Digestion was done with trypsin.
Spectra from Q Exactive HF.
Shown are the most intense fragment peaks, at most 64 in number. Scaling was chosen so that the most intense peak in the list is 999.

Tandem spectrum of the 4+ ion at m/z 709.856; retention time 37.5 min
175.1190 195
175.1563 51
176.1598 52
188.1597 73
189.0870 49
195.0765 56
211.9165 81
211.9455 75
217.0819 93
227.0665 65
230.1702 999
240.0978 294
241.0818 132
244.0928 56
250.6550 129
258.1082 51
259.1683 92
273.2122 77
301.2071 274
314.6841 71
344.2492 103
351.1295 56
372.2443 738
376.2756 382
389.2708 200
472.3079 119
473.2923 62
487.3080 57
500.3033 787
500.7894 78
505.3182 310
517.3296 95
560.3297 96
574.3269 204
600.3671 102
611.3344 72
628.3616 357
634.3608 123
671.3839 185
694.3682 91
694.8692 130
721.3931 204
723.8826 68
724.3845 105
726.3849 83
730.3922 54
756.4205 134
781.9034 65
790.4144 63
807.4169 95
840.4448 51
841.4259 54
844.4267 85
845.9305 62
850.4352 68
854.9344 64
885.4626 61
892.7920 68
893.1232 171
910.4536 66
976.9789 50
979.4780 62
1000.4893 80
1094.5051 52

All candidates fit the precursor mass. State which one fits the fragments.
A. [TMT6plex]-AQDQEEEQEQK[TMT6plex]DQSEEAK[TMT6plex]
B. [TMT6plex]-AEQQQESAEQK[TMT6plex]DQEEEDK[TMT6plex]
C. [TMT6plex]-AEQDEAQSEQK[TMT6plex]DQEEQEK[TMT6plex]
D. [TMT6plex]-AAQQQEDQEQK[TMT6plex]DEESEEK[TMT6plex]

Choice D ([TMT6plex]-AAQQQEDQEQK[TMT6plex]DEESEEK[TMT6plex]).

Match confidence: near certain
Peak annotations: intact tag at 230.1702, b3 at 500.3033, b2 at 372.2443, y1 at 376.2756, b4 at 628.3616, y2 at 505.3182, internal QE-H2O at 240.0978, b1 at 301.2071, y4 at 721.3931, b5 at 756.4205, y3 at 634.3608, a3 at 472.3079, a2 at 344.2492, a4 at 600.3671, internal ES at 217.0819, y8²⁺ at 726.3849, b7 at 1000.4893, a1 at 273.2122, b4-NH3 at 611.3344, y5 at 850.4352, y11-NH3²⁺ at 910.4536, y9-NH3²⁺ at 781.9034, y10²⁺ at 854.9344, y9²⁺ at 790.4144, internal K[TMT6plex]D at 473.2923, y6 at 979.4780, y10-H2O²⁺ at 845.9305, b6 at 885.4626, y2-H2O at 487.3080, internal DQ at 244.0928, internal EQK[TMT6plex]D at 730.3922, y7 at 1094.5051, internal QE at 258.1082, internal ES-CO at 189.0870